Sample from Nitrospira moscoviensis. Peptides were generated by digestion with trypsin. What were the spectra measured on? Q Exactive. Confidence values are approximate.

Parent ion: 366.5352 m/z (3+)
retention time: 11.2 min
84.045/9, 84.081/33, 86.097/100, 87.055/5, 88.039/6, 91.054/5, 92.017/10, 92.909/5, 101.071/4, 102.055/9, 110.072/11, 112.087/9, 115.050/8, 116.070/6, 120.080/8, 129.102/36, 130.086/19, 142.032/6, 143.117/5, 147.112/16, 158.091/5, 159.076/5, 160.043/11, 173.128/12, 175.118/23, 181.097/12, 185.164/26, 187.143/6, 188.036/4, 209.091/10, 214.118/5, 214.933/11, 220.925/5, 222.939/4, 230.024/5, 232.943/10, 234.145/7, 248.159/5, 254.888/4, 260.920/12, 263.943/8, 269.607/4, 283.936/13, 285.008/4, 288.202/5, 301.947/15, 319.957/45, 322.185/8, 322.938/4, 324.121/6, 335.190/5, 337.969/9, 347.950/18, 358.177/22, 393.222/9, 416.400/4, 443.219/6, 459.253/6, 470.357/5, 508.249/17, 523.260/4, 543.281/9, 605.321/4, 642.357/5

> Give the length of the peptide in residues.
Peptide length = 11 residues.

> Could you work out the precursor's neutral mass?
(m/z − 1.00728) × 3 = 1096.584 Da.

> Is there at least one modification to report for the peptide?
None to report.

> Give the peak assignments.
- 147.112: y1 +K
- 234.145: y2 +S
- 335.190: y3 +T
- 642.357: y6 +GHI
- 443.219: y9++ +GGE
- 129.102: y1-H2O
- 130.086: y1-NH3
- 185.164: a2
- 214.118: internal VGG
- 84.045: imm(E-H2O)
- 84.081: imm(K-NH3)
- 86.097: imm(L/I)
- 102.055: imm(E)
- 110.072: imm(H)

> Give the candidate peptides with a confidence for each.
1. LVGGEGHITSK (secure)

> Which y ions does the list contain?
y1, y2, y3, y6 and y9.

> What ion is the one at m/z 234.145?
The peak at m/z 234.145 comes from y2, that is, the last 2 residues (SK), charge 1+.

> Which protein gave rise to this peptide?
Putative Histidine kinase with N-terminal NAD-binding region (NITMOv2_0123, A0A0K2G6J5), residues 335 to 345.